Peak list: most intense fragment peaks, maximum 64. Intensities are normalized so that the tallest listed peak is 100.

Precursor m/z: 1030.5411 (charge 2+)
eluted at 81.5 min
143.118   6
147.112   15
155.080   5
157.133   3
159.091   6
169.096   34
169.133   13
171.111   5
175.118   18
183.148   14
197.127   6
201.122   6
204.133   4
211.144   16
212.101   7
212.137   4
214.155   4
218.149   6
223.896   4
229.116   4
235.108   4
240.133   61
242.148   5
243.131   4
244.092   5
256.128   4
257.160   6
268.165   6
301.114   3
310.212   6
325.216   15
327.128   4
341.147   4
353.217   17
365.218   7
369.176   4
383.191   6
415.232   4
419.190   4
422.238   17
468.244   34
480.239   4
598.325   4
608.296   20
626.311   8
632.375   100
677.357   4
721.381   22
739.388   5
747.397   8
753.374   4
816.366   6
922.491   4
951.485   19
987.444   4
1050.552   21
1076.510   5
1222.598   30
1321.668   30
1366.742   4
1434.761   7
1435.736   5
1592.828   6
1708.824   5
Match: PAALDGTLVGDVGFDPLGFAK 0.99
Theoretical neutral mass: 2059.0626 Da | Mass error: +2.4 ppm | Bonds covered: 15 of 20 | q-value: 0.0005 | Protein's organism: Phaeodactylum tricornutum | Order not fixed by the main ion series: P1-A2, G6-T7, G10-D11, G13-F14, P16-L17
Fragment annotation:
143.12	internal LG-CO
147.11	y1
169.10	b2
171.11	internal LG
183.15	internal PL-CO
201.12	y2-NH3
211.14	internal PL
212.14	a3
218.15	y2
229.12	internal LD
240.13	b3
268.17	internal PLG
353.22	b4
365.22	y3
383.19	internal DPLG
415.23	internal PLGF
419.19	internal DVGF
422.24	y4
468.24	b5
608.30	b7-H2O
626.31	b7
632.38	y6
721.38	b8-H2O
739.39	b8
747.40	y7
951.49	y9
1050.55	y10
1222.60	y12
1321.67	y13
1434.76	y14
1592.83	y16

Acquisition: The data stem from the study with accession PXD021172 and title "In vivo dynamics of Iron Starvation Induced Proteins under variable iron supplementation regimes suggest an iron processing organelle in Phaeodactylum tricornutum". The sample was taken from Phaeodactylum tricornutum. The sample: material: cells. enzyme=trypsin. The experiment used Q Exactive Plus as its mass spectrometer.